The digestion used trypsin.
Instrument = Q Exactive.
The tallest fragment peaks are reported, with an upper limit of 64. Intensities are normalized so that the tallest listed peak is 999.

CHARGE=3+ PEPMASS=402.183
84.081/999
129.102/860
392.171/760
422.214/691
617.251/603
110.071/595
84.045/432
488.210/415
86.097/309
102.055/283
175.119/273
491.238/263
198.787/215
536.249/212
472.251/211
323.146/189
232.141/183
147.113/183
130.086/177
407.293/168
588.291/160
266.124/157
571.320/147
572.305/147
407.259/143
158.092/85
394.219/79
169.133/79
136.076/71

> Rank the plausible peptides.
TRDDEPVC(+57.02)GR, 0.99

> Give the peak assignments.
84.05: imm. E-H2O
102.06: imm. E
158.09: y1-NH3+
175.12: y1+
232.14: y2+
392.17: y3+
488.21: b4+
491.24: y4+
588.29: y5+
617.25: b5+

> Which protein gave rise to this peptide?
Adipocyte plasma membrane-associated protein (APMAP, Q9HDC9), residues 142 to 151.

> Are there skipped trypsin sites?
1: after R2.

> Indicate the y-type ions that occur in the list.
y1, y2, y3, y4 and y5.

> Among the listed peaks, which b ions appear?
b4 and b5.